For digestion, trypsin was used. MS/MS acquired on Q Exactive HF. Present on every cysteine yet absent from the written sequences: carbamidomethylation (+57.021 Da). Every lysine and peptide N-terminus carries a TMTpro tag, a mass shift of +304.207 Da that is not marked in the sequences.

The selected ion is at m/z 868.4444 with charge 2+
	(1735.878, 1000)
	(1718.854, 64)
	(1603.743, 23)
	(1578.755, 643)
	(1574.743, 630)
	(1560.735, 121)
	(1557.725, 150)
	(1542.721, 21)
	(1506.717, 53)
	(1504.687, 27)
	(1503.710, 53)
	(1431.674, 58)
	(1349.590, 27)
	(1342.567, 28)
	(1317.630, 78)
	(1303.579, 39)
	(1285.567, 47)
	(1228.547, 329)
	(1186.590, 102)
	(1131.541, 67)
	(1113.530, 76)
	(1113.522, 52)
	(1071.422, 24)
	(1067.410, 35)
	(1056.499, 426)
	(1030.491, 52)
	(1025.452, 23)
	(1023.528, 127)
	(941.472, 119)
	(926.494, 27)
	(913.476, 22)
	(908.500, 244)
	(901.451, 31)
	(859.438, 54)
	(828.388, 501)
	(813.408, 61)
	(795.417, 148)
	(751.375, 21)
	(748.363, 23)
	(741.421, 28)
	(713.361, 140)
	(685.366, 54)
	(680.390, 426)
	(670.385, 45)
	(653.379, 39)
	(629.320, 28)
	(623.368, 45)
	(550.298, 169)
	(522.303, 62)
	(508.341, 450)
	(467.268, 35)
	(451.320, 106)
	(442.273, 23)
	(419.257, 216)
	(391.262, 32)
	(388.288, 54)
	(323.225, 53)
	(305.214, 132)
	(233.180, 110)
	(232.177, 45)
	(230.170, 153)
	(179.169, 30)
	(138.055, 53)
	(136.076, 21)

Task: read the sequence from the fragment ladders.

The precursor ion (m/z 868.4444, charge 2+) has a neutral mass of 1734.874 Da.

y-ion series, C-terminus onward, starting at 19.018 (water plus a proton):
y1 451.320: +432.302 = K(+304.21)
y2 508.341: +57.021 = G
y3 623.368: +115.027 = D
y4 680.390: +57.022 = G
y5 795.417: +115.027 = D
y6 908.500: +113.083 = L/I
y7 1023.528: +115.028 = D
y8 1186.590: +163.062 = Y
y9 1317.630: +131.040 = M
The last y ion falls 418.25 short of MH+, which corresponds to N with the terminal +304.21

Starting from a proton (1.007), the b series reads from the N-terminus:
b1 419.257: +418.250 = N with the terminal +304.21
b2 550.298: +131.041 = M
b3 713.361: +163.063 = Y
b4 828.388: +115.027 = D
b5 941.472: +113.084 = L/I
b6 1056.499: +115.027 = D
b7 1113.522: +57.023 = G
b8 1228.547: +115.025 = D
b9 1285.567: +57.020 = G
From the final b ion to the full peptide (MH+, water subtracted): 432.30 = K(+304.21)

Result: NMYDLDGDGK, 1734.874 Da (calculated). These steps cannot tell L from I.

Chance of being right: 99%
Fragment annotation: 136.076 immonium Y, 305.214 whole tag, 391.262 a1, 419.257 b1, 451.320 y1, 508.341 y2, 522.303 a2, 550.298 b2, 623.368 y3, 680.390 y4, 685.366 a3, 713.361 b3, 795.417 y5, 828.388 b4, 859.438 p-H2O++, 908.500 y6, 913.476 a5, 941.472 b5, 1023.528 y7, 1056.499 b6, 1113.522 b7, 1186.590 y8, 1228.547 b8, 1285.567 b9, 1317.630 y9, 1735.878 p